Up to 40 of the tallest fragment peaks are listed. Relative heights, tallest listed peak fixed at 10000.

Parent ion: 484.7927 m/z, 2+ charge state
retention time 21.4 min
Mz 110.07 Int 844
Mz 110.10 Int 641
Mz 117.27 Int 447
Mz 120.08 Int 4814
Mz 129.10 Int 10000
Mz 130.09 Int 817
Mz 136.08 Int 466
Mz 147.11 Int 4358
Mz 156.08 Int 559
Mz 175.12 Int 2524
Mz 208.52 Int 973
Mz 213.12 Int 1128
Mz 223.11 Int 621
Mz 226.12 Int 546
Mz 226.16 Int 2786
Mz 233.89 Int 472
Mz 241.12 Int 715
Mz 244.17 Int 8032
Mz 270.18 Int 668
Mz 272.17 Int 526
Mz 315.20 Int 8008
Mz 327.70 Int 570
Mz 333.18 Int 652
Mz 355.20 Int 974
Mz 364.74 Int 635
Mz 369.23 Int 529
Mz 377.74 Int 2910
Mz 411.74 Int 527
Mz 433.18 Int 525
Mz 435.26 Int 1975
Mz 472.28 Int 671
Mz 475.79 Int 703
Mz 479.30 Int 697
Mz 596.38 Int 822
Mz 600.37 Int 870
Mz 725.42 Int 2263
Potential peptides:
- [Delta:H(2)C(2)]-VDKKVEPK (prob. 0.70)
Assignments: 129.10 [y1-H2O] | 244.17 [y2] | 147.11 [y1] | 226.16 [y2-H2O] | 725.42 [b6] | 213.12 [a2] | 355.20 [y3-H2O] | 600.37 [y5] | 596.38 [b5] | 130.09 [y1-NH3] | 241.12 [b2] | 475.79 [parent-H2O++] | 479.30 [b4-H2O] | 472.28 [y4] | 364.74 [y6++] | 223.11 [b2-H2O] | 411.74 [b7++]

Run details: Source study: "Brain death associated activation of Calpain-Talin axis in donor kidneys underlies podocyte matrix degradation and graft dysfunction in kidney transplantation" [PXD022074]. Taxonomy: Homo sapiens. Conditions of this sample: run type: fraction series; material: kidney cortex biopsy, pooled; fraction: gel slice 13. Protein cleavage by trypsin. MS used: Q Exactive HF.